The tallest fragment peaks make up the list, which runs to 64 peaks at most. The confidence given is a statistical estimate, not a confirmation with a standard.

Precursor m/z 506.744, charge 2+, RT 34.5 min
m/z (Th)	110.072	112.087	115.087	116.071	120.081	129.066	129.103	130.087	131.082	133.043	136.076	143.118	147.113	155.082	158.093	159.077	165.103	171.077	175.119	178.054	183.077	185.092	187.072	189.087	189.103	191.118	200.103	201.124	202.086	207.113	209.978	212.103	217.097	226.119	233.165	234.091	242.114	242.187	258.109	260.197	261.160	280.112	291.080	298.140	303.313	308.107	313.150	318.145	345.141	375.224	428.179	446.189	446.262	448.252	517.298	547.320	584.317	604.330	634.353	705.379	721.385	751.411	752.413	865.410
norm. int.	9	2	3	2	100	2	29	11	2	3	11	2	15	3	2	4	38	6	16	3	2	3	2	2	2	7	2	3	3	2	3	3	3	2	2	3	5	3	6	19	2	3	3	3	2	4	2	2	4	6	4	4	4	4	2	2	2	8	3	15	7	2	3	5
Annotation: 147.113 is y1+ | 260.197 is y2+ | 375.224 is y3+ | 446.262 is y4+ | 517.298 is y5+ | 604.330 is y6+ | 705.379 is y7+ | 865.410 is y8+ | 308.107 is b2+ | 129.103 is y1-H2O+ | 130.087 is y1-NH3+ | 242.187 is y2-H2O+ | 280.112 is a2+ | 131.082 is SA-CO internal | 159.077 is SA internal | 171.077 is TS-H2O internal | 187.072 is AD internal | 189.087 is TS internal | 258.109 is AAD internal | 345.141 is SAAD internal | 120.081 is F immonium | 133.043 is C(cam) immonium
Peptide call: FC[Carbamidomethyl]TSAADLK [99%]
Modifications: carbamidomethylation on C2 | Chemical formula: C43H69N11O15S | Bonds covered: 8 of 8 | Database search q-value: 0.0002 | From protein: Nucleoporin Nup37 (Nup37, Q9CWU9) | Location: 95-103 | Residues whose order the peaks leave open: none

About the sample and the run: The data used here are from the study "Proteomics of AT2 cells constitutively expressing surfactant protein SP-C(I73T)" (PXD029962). Origin (species): Mus musculus. Recorded for this sample: strain: C57BL/6J; material: isolated lung alveolar type 2 cells; genotype: Sftpc I73T knock-in with Emc3 deletion in AT2 cells (I73T/CreERT;Emc3 flox/flox). Protease: trypsin. Note that the data were acquired on Q Exactive HF with HCD fragmentation.